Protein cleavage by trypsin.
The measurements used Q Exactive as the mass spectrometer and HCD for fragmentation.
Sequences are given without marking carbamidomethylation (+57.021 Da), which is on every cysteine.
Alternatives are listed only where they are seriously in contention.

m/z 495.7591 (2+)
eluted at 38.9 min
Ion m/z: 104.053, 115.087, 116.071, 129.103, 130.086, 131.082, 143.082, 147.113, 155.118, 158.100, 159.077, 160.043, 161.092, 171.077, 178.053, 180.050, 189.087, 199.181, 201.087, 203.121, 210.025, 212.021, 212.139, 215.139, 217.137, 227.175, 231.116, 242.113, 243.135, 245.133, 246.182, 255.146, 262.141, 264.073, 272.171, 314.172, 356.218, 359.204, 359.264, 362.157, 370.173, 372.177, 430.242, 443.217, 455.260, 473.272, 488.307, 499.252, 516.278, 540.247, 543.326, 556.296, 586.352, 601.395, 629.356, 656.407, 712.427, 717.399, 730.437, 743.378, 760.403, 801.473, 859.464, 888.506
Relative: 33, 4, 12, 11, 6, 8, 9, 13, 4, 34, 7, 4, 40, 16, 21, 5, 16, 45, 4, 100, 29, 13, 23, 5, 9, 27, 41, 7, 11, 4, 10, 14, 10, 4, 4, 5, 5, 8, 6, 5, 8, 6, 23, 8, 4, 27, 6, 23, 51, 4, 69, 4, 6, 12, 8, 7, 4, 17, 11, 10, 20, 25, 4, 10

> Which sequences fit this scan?
1. MVMLPR[Deamidated]DK	0.90

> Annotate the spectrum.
[(203.12, "a2"), (516.28, "y4"), (231.12, "b2"), (104.05, "immonium M"), (430.24, "y7++"), (499.25, "y4-NH3"), (760.40, "y6"), (147.11, "y1"), (129.10, "y1-H2O"), (262.14, "y2"), (743.38, "y6-NH3"), (629.36, "y5"), (370.17, "int PR[Deamidated]D"), (130.09, "y1-NH3"), (362.16, "b3"), (859.46, "y7")]

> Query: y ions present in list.
y1, y2, y4, y5, y6 and y7.

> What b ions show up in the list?
b2 and b3.